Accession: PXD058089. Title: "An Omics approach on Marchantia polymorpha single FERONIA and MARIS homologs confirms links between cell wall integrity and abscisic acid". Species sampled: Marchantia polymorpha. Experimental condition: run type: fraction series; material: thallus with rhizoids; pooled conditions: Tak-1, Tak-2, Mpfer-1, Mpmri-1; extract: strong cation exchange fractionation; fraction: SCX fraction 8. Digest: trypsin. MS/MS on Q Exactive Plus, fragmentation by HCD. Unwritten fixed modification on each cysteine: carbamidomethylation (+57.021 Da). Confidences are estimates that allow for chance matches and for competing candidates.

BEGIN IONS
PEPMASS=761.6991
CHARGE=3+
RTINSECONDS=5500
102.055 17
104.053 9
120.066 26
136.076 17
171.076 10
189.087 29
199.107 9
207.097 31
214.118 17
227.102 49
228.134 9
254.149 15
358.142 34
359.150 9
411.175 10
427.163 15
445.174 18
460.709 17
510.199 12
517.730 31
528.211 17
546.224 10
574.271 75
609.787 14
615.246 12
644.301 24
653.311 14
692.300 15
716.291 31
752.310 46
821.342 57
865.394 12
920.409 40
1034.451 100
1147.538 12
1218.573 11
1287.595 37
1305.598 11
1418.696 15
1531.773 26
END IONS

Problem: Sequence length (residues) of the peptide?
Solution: 20 residues long.

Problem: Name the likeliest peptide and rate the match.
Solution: RYENEEVNLASLIPEMSTST
Assignment confidence: near certain
Other contenders: none found

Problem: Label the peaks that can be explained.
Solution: 120.066 [y1], 207.097 [y2], 752.310 [y7], 865.394 [y8], 692.300 [b5], 821.342 [b6], 411.175 [b6++], 920.409 [b7], 460.709 [b7++], 1034.451 [b8], 517.730 [b8++], 1147.538 [b9], 574.271 [b9++], 1218.573 [b10], 609.787 [b10++], 1305.598 [b11], 653.311 [b11++], 1418.696 [b12], 1531.773 [b13], 102.055 [y1-H2O], 189.087 [y2-H2O], 1287.595 [b11-H2O], 644.301 [b11-H2O++], 199.107 [internal PE-CO], 214.118 [internal VN], 227.102 [internal PE], 228.134 [internal NL], 358.142 [internal PEM], 445.174 [internal PEMS], 546.224 [internal PEMST], 104.053 [imm(M)], 136.076 [imm(Y)]

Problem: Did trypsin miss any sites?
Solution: The sequence shows 1: after R1.

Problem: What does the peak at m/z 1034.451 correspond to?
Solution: m/z 1034.451 represents b8, namely the first 8 residues (RYENEEVN), charge 1+.

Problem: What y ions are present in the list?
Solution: y1, y2, y7 and y8.

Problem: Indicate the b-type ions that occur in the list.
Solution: b5, b6, b7, b8, b9, b10, b11, b12 and b13.